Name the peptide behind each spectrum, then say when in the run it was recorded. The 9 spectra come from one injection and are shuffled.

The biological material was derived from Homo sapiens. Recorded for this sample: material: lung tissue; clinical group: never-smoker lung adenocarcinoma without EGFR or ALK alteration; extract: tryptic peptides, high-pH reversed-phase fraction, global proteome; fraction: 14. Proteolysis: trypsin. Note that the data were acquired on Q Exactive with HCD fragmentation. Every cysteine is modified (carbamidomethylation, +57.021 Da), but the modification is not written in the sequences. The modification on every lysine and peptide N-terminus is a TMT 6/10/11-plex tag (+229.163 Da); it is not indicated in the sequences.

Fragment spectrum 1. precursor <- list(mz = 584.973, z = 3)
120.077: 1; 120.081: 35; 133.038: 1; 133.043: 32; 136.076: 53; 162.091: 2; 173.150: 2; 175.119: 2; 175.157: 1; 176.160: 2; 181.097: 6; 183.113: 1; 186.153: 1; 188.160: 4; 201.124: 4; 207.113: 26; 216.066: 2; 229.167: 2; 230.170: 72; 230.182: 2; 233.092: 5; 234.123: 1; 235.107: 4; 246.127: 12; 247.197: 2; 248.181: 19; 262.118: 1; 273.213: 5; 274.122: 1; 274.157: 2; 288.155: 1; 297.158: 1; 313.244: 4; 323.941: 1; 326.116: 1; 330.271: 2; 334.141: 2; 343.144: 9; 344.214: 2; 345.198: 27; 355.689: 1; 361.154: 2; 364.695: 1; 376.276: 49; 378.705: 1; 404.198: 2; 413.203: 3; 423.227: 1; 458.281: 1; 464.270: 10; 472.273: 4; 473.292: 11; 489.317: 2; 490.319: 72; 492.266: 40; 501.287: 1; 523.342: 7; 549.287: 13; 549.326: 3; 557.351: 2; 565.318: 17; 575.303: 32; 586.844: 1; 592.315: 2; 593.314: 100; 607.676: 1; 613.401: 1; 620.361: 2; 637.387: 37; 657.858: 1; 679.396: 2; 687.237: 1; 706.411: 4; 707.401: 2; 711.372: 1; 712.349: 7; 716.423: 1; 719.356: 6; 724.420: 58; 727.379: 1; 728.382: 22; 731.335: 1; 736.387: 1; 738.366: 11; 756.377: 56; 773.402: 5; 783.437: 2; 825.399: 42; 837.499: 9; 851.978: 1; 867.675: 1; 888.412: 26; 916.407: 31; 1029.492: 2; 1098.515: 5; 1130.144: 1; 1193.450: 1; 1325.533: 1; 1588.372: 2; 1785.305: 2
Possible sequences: {"DFTYCISFNK": 0.99}
Interpreted peaks:
| m/z | ion |
|---|---|
| 120.08 | imm(F) |
| 133.04 | imm(C(cam)) |
| 136.08 | imm(Y) |
| 183.11 | int IS-H2O |
| 201.12 | int IS |
| 207.11 | int SF-CO |
| 230.17 | whole tag |
| 234.12 | int FN-CO |
| 235.11 | int SF |
| 246.13 | int CI-CO |
| 262.12 | int FN |
| 274.12 | int CI |
| 343.14 | int CIS-H2O |
| 345.20 | b1 |
| 361.15 | int CIS |
| 376.28 | y1 |
| 464.27 | a2 |
| 473.29 | y2-NH3 |
| 490.32 | y2 |
| 492.27 | b2 |
| 565.32 | a3 |
| 575.30 | b3-H2O |
| 593.31 | b3 |
| 620.36 | y3-NH3 |
| 637.39 | y3 |
| 706.41 | y4-H2O |
| 724.42 | y4 |
| 728.38 | a4 |
| 738.37 | b4-H2O |
| 756.38 | b4 |
| 837.50 | y5 |
| 888.41 | a5 |
| 916.41 | b5 |
| 1029.49 | b6 |
| 1098.52 | b7-H2O |
RT (min): 159.7

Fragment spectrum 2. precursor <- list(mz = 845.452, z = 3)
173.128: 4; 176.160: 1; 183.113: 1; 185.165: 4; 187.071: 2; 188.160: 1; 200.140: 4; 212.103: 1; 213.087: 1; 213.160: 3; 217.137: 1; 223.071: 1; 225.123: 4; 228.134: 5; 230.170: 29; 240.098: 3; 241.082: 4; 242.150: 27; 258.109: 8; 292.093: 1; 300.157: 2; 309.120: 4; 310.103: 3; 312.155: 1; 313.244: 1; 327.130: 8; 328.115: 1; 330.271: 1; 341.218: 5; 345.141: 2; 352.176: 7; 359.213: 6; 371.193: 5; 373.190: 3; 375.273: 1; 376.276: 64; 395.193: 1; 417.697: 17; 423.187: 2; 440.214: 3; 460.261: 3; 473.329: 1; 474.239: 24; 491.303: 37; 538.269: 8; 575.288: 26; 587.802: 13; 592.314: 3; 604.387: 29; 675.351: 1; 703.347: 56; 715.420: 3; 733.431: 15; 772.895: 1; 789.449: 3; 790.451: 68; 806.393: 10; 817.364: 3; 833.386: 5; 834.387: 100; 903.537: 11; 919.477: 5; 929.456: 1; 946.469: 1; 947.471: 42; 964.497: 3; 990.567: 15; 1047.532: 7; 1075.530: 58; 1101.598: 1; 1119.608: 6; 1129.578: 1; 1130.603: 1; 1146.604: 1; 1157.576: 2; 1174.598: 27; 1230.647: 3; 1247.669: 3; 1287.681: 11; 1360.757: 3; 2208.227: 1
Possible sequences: {"ETDQMLQVLQESLGELDK": 0.99}
Interpreted peaks:
| m/z | ion |
|---|---|
| 185.17 | int VL-CO |
| 187.07 | int GE |
| 200.14 | int QV-CO |
| 213.16 | int VL |
| 228.13 | int QV |
| 230.17 | whole tag |
| 240.10 | int QE-H2O |
| 242.15 | int LQ |
| 258.11 | int QE |
| 300.16 | int LGE |
| 327.13 | int TDQ-H2O |
| 341.22 | int LQV |
| 345.14 | int TDQ |
| 359.21 | b1 |
| 371.19 | int LQE |
| 373.19 | int QML |
| 376.28 | y1 |
| 460.26 | b2 |
| 491.30 | y2 |
| 575.29 | b3 |
| 604.39 | y3 |
| 675.35 | a4 |
| 703.35 | b4 |
| 715.42 | y4-H2O |
| 733.43 | y4 |
| 790.45 | y5 |
| 806.39 | a5 |
| 817.36 | b5-NH3 |
| 834.39 | b5 |
| 903.54 | y6 |
| 919.48 | a6 |
| 929.46 | b6-H2O |
| 947.47 | b6 |
| 990.57 | y7 |
| 1047.53 | a7 |
| 1075.53 | b7 |
| 1101.60 | y8-H2O |
| 1119.61 | y8 |
| 1146.60 | a8 |
| 1157.58 | b8-NH3 |
| 1174.60 | b8 |
| 1230.65 | y9-NH3 |
| 1247.67 | y9 |
| 1287.68 | b9 |
| 1360.76 | y10 |
RT (min): 180.6

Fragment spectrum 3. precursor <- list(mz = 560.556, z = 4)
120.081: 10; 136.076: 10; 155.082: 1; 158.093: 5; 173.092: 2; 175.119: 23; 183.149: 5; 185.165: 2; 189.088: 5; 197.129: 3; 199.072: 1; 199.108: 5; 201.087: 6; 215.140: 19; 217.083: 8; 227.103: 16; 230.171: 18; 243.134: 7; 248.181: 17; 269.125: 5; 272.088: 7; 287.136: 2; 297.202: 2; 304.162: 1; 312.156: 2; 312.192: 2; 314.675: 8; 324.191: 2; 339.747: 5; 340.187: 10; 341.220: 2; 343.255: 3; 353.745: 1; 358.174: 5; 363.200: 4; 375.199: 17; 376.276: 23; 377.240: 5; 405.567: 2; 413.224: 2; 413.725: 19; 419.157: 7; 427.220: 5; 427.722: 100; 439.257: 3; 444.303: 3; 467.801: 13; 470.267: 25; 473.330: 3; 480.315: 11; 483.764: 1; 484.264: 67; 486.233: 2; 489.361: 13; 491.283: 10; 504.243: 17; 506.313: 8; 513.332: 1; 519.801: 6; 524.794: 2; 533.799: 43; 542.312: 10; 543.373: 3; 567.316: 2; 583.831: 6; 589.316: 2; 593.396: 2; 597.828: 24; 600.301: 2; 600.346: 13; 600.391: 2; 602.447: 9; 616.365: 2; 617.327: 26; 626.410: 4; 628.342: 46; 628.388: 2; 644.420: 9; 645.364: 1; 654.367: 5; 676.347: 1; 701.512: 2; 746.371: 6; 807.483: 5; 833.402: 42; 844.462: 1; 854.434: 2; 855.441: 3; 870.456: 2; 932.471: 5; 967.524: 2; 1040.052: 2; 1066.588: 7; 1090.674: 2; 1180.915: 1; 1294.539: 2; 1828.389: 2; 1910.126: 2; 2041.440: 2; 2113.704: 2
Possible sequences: {"FNHPEIVQLVSELEAER": 0.99}
Interpreted peaks:
| m/z | ion |
|---|---|
| 120.08 | imm(F) |
| 158.09 | y1-NH3 |
| 173.09 | int EA-CO |
| 175.12 | y1 |
| 189.09 | int SE-CO |
| 199.07 | int SE-H2O |
| 199.11 | int PE-CO |
| 201.09 | int EA |
| 215.14 | int EI-CO |
| 217.08 | int SE |
| 227.10 | int PE |
| 230.17 | whole tag |
| 243.13 | int EI |
| 287.14 | y2-NH3 |
| 304.16 | y2 |
| 314.68 | b3 2+ |
| 340.19 | int PEI |
| 341.22 | int IVQ |
| 358.17 | y3-NH3 |
| 363.20 | b4 2+ |
| 375.20 | y3 |
| 377.24 | b1 |
| 427.72 | b5 2+ |
| 439.26 | int PEIV |
| 484.26 | b6 2+ |
| 486.23 | y4-H2O |
| 491.28 | b2 |
| 504.24 | y4 |
| 524.79 | b7-H2O 2+ |
| 533.80 | b7 2+ |
| 567.32 | int PEIVQ |
| 589.32 | b8-NH3 2+ |
| 597.83 | b8 2+ |
| 600.30 | y5-NH3 |
| 600.35 | a3 |
| 617.33 | y5 |
| 628.34 | b3 |
| 645.36 | b9-H2O 2+ |
| 654.37 | b9 2+ |
| 746.37 | y6 |
| 833.40 | y7 |
| 854.43 | b5 |
| 932.47 | y8 |
| 967.52 | b6 |
| 1066.59 | b7 |
RT (min): 169.9

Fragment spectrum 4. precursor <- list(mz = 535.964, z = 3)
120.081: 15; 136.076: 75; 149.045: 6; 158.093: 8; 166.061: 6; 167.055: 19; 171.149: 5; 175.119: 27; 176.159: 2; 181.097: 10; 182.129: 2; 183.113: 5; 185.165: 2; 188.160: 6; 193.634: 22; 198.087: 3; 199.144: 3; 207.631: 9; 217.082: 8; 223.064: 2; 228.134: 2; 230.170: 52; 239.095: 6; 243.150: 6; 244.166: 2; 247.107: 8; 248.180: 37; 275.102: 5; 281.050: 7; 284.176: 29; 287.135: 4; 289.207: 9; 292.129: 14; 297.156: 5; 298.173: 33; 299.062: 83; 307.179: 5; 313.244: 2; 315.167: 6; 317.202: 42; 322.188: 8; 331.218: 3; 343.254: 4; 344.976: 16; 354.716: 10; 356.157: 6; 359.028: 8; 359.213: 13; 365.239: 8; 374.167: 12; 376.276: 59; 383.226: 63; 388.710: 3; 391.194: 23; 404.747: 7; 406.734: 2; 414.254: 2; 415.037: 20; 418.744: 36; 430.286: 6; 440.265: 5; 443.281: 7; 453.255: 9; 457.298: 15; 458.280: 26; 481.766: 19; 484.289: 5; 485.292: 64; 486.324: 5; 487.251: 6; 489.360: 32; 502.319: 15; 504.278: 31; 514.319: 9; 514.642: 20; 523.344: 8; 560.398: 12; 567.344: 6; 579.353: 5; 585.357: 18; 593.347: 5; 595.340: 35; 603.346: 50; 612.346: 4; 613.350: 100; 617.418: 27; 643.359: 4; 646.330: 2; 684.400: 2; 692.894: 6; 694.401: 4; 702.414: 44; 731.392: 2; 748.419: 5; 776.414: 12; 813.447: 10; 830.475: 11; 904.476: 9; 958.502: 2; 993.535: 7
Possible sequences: {"SPAQYQVVLSER": 0.99}
Interpreted peaks:
| m/z | ion |
|---|---|
| 136.08 | imm(Y) |
| 158.09 | y1-NH3 |
| 175.12 | y1 |
| 230.17 | whole tag |
| 287.14 | y2-NH3 |
| 289.21 | a1 |
| 297.16 | int PAQ |
| 317.20 | b1 |
| 374.17 | y3-NH3 |
| 391.19 | y3 |
| 406.73 | y7-H2O 2+ |
| 414.25 | b2 |
| 457.30 | a3 |
| 485.29 | b3 |
| 487.25 | y4-NH3 |
| 504.28 | y4 |
| 585.36 | a4 |
| 595.34 | b4-H2O |
| 603.35 | y5 |
| 613.35 | b4 |
| 684.40 | y6-H2O |
| 702.41 | y6 |
| 748.42 | a5 |
| 776.41 | b5 |
| 813.45 | y7-NH3 |
| 830.48 | y7 |
| 904.48 | b6 |
| 993.54 | y8 |
RT (min): 133.2

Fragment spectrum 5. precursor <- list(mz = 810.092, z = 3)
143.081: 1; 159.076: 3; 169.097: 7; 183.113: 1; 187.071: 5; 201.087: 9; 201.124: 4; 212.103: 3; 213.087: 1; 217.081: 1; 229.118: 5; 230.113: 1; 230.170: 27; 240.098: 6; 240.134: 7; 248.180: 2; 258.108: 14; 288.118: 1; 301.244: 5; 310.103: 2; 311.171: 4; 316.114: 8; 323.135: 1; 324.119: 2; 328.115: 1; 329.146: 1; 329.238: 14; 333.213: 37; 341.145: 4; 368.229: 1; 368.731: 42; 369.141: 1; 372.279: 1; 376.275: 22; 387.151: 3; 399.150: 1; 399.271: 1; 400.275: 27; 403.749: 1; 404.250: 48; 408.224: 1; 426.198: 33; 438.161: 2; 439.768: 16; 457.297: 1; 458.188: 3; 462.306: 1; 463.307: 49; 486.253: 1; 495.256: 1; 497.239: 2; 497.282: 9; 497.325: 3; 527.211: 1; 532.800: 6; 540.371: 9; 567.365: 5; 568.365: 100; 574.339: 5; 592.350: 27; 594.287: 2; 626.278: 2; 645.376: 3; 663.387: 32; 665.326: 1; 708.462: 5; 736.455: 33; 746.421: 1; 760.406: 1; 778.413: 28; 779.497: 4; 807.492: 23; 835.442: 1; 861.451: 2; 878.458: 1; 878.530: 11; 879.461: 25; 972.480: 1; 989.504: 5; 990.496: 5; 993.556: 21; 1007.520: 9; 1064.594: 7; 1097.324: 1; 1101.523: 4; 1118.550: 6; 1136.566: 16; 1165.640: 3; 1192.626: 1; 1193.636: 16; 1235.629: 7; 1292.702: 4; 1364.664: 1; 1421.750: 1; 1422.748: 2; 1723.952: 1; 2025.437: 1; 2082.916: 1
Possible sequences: {"VAPAPAAADAEVEQTDAESK": 0.99}
Interpreted peaks:
| m/z | ion |
|---|---|
| 143.08 | int AA |
| 159.08 | int AD-CO |
| 169.10 | int AP |
| 187.07 | int AD |
| 201.09 | int AE |
| 201.12 | int EV-CO |
| 212.10 | int QT-H2O |
| 217.08 | int TD |
| 229.12 | int EV |
| 230.11 | int QT |
| 230.17 | whole tag |
| 240.10 | int EQ-H2O |
| 240.13 | int APA |
| 258.11 | int EQ |
| 288.12 | int TDA |
| 301.24 | a1 |
| 311.17 | int APAA |
| 316.11 | int DAE |
| 329.15 | int AAAD |
| 329.24 | b1 |
| 372.28 | a2 |
| 376.28 | y1 |
| 387.15 | int ADAE |
| 400.28 | b2 |
| 408.22 | int PAPAA |
| 426.20 | int PAAAD |
| 463.31 | y2 |
| 495.26 | y7-H2O 2+ |
| 497.33 | b3 |
| 540.37 | a4 |
| 568.37 | b4 |
| 574.34 | y3-H2O |
| 592.35 | y3 |
| 645.38 | y4-H2O |
| 663.39 | y4 |
| 708.46 | a6 |
| 736.46 | b6 |
| 760.41 | y5-H2O |
| 778.41 | y5 |
| 779.50 | a7 |
| 807.49 | b7 |
| 861.45 | y6-H2O |
| 878.53 | b8 |
| 879.46 | y6 |
| 989.50 | y7-H2O |
| 990.50 | y7-NH3 |
| 993.56 | b9 |
| 1007.52 | y7 |
| 1064.59 | b10 |
| 1118.55 | y8-H2O |
| 1136.57 | y8 |
| 1165.64 | a11 |
| 1193.64 | b11 |
| 1235.63 | y9 |
| 1292.70 | b12 |
| 1364.66 | y10 |
| 1421.75 | b13 |
| 1422.75 | b13 13C |
RT (min): 129.8

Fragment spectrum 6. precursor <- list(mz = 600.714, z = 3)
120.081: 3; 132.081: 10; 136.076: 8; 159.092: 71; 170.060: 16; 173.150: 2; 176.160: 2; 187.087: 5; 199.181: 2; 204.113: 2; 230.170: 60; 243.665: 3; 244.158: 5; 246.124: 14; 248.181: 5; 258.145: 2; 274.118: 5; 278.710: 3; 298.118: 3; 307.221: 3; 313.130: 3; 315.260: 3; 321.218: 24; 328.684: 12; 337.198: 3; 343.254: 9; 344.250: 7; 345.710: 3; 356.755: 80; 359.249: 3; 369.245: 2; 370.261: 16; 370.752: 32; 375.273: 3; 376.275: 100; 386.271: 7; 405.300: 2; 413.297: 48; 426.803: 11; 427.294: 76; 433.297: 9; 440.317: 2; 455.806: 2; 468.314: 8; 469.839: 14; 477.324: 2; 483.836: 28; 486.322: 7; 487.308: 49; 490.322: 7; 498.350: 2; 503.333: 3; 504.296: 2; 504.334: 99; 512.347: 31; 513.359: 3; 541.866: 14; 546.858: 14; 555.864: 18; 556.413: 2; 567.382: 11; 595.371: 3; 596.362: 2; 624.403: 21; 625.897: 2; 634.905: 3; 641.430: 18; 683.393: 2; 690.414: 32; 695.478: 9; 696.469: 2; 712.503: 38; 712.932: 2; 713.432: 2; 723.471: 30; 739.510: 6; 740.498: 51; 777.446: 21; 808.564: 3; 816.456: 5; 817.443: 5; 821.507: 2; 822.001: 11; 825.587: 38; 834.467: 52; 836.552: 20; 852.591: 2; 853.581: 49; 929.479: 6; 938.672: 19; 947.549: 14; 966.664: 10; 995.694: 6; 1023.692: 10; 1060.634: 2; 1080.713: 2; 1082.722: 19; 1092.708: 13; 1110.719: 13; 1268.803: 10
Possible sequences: {"RVVGVLLGSWQK": 0.99}
Interpreted peaks:
| m/z | ion |
|---|---|
| 159.09 | imm(W) |
| 230.17 | whole tag |
| 244.16 | y2-NH3 2+ |
| 246.12 | int SW-CO |
| 258.15 | int LGS |
| 274.12 | int SW |
| 321.22 | b4 2+ |
| 337.20 | y3-NH3 2+ |
| 345.71 | y3 2+ |
| 359.25 | y1-NH3 |
| 370.75 | b5 2+ |
| 376.28 | y1 |
| 386.27 | b1 |
| 427.29 | b6 2+ |
| 468.31 | b2-NH3 |
| 483.84 | b7 2+ |
| 486.32 | y2-H2O |
| 487.31 | y2-NH3 |
| 504.33 | y2 |
| 512.35 | b8 2+ |
| 546.86 | b9-H2O 2+ |
| 555.86 | b9 2+ |
| 556.41 | a3 |
| 567.38 | b3-NH3 |
| 624.40 | b4-NH3 |
| 641.43 | b4 |
| 690.41 | y3 |
| 712.50 | a5 |
| 712.93 | b11 2+ |
| 713.43 | b11 2+ 13C |
| 723.47 | b5-NH3 |
| 740.50 | b5 |
| 777.45 | y4 |
| 816.46 | y5-H2O |
| 817.44 | y5-NH3 |
| 825.59 | a6 |
| 834.47 | y5 |
| 836.55 | b6-NH3 |
| 853.58 | b6 |
| 938.67 | a7 |
| 947.55 | y6 |
| 966.66 | b7 |
| 995.69 | a8 |
| 1023.69 | b8 |
| 1060.63 | y7 |
| 1082.72 | a9 |
| 1092.71 | b9-H2O |
| 1110.72 | b9 |
RT (min): 154.1

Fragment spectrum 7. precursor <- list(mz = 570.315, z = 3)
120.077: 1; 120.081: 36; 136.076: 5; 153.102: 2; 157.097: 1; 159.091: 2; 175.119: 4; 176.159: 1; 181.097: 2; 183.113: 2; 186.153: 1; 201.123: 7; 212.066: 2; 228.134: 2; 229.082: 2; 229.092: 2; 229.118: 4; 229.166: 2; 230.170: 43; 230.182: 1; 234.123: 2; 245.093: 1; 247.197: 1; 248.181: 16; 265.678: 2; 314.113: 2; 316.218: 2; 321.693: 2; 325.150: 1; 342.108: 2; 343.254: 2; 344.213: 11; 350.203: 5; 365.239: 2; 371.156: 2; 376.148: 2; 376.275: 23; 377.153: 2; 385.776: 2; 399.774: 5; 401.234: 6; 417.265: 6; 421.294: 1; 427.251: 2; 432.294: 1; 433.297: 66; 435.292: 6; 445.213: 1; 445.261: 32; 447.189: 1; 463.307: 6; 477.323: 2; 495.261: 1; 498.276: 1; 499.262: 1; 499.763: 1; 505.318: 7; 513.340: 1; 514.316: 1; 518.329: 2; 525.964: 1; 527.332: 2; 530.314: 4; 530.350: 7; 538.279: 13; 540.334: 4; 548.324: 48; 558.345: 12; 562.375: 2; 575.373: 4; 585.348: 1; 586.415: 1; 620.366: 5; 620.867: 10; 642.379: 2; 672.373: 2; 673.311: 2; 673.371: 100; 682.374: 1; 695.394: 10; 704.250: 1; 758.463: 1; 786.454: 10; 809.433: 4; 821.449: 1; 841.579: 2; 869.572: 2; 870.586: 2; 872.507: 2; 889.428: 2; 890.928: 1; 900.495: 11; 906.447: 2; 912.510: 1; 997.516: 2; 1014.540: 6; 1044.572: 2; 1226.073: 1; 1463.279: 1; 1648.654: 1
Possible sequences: {"NTIDINNFDGK": 0.99}
Interpreted peaks:
| m/z | ion |
|---|---|
| 120.08 | imm(F) |
| 201.12 | int ID-CO |
| 228.13 | int IN |
| 229.09 | int NN |
| 229.12 | int ID |
| 230.17 | whole tag |
| 316.22 | a1 |
| 344.21 | b1 |
| 376.28 | y1 |
| 417.27 | a2 |
| 427.25 | b2-H2O |
| 433.30 | y2 |
| 445.26 | b2 |
| 530.31 | y3-H2O |
| 530.35 | a3 |
| 540.33 | b3-H2O |
| 548.32 | y3 |
| 558.35 | b3 |
| 673.37 | b4 |
| 695.39 | y4 |
| 758.46 | a5 |
| 786.45 | b5 |
| 809.43 | y5 |
| 872.51 | a6 |
| 900.50 | b6 |
| 906.45 | y6-NH3 |
| 997.52 | b7-NH3 |
| 1014.54 | b7 |
RT (min): 145.0

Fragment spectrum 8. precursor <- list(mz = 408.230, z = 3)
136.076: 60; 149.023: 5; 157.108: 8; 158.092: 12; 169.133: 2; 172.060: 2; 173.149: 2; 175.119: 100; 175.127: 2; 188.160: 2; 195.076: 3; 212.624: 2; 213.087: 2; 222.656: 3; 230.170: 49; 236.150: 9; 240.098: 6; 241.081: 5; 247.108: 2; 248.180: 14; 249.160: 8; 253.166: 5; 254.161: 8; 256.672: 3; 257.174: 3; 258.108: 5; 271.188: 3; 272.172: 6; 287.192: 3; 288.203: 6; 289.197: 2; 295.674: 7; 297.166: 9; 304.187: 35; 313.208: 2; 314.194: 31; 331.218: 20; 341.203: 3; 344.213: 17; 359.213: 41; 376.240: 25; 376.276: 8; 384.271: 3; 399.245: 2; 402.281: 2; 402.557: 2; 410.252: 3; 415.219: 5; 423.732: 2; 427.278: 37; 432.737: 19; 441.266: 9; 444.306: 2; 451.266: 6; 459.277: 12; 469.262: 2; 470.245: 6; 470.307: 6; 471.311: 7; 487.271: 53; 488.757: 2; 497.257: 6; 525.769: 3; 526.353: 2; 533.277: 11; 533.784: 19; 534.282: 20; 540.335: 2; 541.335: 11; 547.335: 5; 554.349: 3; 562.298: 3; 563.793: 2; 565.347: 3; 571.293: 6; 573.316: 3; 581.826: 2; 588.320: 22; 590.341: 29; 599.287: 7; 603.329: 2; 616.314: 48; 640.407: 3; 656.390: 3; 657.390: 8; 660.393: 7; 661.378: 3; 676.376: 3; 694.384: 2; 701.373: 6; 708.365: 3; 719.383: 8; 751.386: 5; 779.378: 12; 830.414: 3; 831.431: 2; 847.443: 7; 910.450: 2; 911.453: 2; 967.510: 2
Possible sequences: {"EQEYIRR": 0.99}
Interpreted peaks:
| m/z | ion |
|---|---|
| 136.08 | imm(Y) |
| 157.11 | y1-H2O |
| 158.09 | y1-NH3 |
| 175.12 | y1 |
| 222.66 | y3 2+ |
| 230.17 | whole tag |
| 240.10 | int QE-H2O |
| 258.11 | int QE |
| 295.67 | y4-NH3 2+ |
| 304.19 | y4 2+ |
| 313.21 | y2-H2O |
| 314.19 | y2-NH3 |
| 331.22 | y2 |
| 359.21 | b1 |
| 402.56 | prec-NH3 3+ |
| 423.73 | y6-H2O 2+ |
| 427.28 | y3-NH3 |
| 432.74 | y6 2+ |
| 444.31 | y3 |
| 459.28 | a2 |
| 469.26 | b2-H2O |
| 470.25 | b2-NH3 |
| 487.27 | b2 |
| 562.30 | int EYIR |
| 588.32 | a3 |
| 590.34 | y4-NH3 |
| 599.29 | b3-NH3 |
| 616.31 | b3 |
| 719.38 | y5-NH3 |
| 751.39 | a4 |
| 779.38 | b4 |
| 847.44 | y6-NH3 |
RT (min): 81.3

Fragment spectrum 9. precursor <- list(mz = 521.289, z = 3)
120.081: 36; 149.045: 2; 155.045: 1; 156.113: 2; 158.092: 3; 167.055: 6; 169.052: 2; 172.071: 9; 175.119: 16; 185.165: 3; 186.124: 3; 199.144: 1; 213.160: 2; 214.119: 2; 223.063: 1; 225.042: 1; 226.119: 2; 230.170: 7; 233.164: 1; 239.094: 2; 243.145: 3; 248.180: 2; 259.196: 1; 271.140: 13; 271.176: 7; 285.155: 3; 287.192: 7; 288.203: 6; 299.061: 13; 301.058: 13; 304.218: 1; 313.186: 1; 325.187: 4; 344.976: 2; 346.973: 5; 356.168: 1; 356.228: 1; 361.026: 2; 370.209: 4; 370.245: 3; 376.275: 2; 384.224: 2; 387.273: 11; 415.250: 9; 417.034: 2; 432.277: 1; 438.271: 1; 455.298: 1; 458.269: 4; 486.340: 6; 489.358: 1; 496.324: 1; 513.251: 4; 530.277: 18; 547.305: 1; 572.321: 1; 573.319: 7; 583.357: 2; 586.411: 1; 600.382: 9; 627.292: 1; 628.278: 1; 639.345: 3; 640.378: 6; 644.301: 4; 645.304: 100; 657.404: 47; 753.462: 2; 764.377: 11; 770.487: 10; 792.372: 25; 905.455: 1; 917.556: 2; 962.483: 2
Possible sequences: {"GQDDFLGNVVLR": 0.99}
Interpreted peaks:
| m/z | ion |
|---|---|
| 120.08 | imm(F) |
| 158.09 | y1-NH3 |
| 172.07 | int GN |
| 175.12 | y1 |
| 185.17 | int VL-CO |
| 186.12 | int NV-CO |
| 199.14 | int VV |
| 213.16 | int VL |
| 214.12 | int NV |
| 230.17 | whole tag |
| 259.20 | a1 |
| 271.14 | int GNV |
| 271.18 | y2-NH3 |
| 285.16 | int LGN |
| 287.19 | b1 |
| 288.20 | y2 |
| 313.19 | int NVV |
| 370.21 | int GNVV |
| 370.25 | y3-NH3 |
| 384.22 | int LGNV |
| 387.27 | y3 |
| 415.25 | b2 |
| 486.34 | y4 |
| 513.25 | b3-NH3 |
| 530.28 | b3 |
| 583.36 | y5-NH3 |
| 600.38 | y5 |
| 627.29 | b4-H2O |
| 628.28 | b4-NH3 |
| 640.38 | y6-NH3 |
| 645.30 | b4 |
| 657.40 | y6 |
| 753.46 | y7-NH3 |
| 764.38 | a5 |
| 770.49 | y7 |
| 792.37 | b5 |
| 905.46 | b6 |
| 917.56 | y8 |
| 962.48 | b7 |
RT (min): 158.3